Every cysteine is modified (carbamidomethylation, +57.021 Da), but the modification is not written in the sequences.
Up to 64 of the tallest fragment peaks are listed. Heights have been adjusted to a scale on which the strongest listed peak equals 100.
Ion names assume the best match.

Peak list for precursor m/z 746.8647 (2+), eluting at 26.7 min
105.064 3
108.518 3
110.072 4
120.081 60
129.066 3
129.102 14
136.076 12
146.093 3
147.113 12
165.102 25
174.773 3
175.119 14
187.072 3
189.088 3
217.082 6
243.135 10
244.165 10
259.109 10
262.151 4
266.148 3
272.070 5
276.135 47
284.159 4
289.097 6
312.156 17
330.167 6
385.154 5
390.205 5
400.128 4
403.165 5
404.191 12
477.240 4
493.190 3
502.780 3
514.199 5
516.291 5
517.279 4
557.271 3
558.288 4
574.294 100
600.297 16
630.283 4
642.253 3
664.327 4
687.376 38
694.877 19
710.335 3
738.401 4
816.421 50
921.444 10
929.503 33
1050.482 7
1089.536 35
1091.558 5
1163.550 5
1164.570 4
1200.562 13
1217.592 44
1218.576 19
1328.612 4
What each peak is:
ion	m/z
y1 +R	175.119
y2 +S	262.151
y3 +Q	390.205
y4 +S	477.240
y5 +P	574.294
y6 +L	687.376
y7 +E	816.421
y8 +L	929.503
y9 +C	1089.536
y10 +Q	1217.592
b2 +FQ	276.135
b3 +Q	404.191
y5-NH3	557.271
y10-NH3	1200.562
y10-H2O²⁺	600.297
y11-NH3	1328.612
y11-H2O²⁺	664.327
b2-NH3	259.109
LE internal	243.135
QC internal	289.097
CLE-H2O internal	385.154
CLE internal	403.165
F immonium	120.081
Top hit: FQQCLELPSQSR - confident
Modifications: only the fixed ones
Molecular formula: C63H101N19O21S
Mass error: +0.6 ppm
Bond coverage: 10 of 11
Protein: Nck-associated protein 1 (NCKAP1, Q9Y2A7)
Residues whose order the peaks leave open: F1-Q2

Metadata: The specimen is from Homo sapiens. Experimental condition: run type: fraction series; strain: Hep3B; material: cells; health: hepatocellular carcinoma; method: Q Exactive, data-dependent LC-MS/MS; fraction: fraction 7. Precursor fragmentation: HCD.